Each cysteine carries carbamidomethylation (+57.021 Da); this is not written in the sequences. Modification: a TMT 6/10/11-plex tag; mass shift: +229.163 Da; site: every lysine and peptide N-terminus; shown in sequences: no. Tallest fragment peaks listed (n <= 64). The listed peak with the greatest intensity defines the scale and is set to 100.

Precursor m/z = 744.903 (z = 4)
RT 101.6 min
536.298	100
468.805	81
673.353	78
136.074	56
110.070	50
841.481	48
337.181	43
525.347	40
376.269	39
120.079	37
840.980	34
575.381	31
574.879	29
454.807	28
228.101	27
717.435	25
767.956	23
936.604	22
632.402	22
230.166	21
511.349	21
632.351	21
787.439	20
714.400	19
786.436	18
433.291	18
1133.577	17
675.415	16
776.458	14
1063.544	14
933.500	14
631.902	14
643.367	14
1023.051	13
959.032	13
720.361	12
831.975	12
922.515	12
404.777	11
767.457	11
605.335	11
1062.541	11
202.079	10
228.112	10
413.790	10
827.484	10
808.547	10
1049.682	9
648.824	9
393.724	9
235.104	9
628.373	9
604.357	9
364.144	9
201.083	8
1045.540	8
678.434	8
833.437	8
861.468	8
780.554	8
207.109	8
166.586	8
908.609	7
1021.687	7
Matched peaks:
  536.298 y2+
  468.805 b6++
  673.353 y3+
  136.074 Imm-Y
  110.070 Imm-H
  841.481 b13++ isotope
  337.181 y3++
  525.347 b7++
  376.269 y1+
  120.079 Imm-F
  840.980 b13++
  575.381 b8++ isotope
  574.879 b8++
  936.604 b6+
  632.402 b9++ isotope
  230.166 tag ion
  786.436 y4+
  1133.577 y7+
  675.415 b10++
  776.458 b12++
  933.500 y5+
  631.902 b9++
  831.975 b13-H2O++
  922.515 b14++
  404.777 b5++
  767.457 b12-H2O++
  1062.541 y6+
  202.079 internal-NS
  808.547 b5+
  1049.682 b7+
  648.824 y8++
  393.724 y4++
  235.104 internal-YA
  364.144 internal-EYA
  201.083 internal-AE
  678.434 b4-NH3+
  780.554 a5+
  207.109 internal-YA-CO
  908.609 a6+
  1021.687 a7+
Peptide candidates:
1. RPLVLQLVNSTTEYAEFLHCK [99%]
Calculated monoisotopic mass: 2975.6308 Da; Matched intensity: 74%; Bond coverage: 15 of 20; Protein: Dynamin-1 (Dnm1, P39053); Precursor neutral mass: 2975.583 Da; Residues whose order the peaks leave open: R1-L5

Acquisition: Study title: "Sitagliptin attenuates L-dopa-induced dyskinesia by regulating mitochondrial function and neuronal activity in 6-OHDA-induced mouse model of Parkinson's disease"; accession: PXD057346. The biological source of the sample is Mus musculus. Striatal proteins digested on S-Trap with trypsin/LysC, TMT 11-plex labelled, pooled, high-pH reversed-phase fractionated into 24 fractions; nanoLC on C18 with Orbitrap Exploris 240 plus FAIMS Pro (CV -45/-60), HCD MS/MS. Sample conditions: run type: fraction series; material: striatum; mixed conditions: vehicle + L-dopa and sitagliptin + L-dopa; fraction: fraction 03. The protease used was trypsin. The peptide ions were fragmented by HCD; the mass spectrometer was Orbitrap Exploris 240.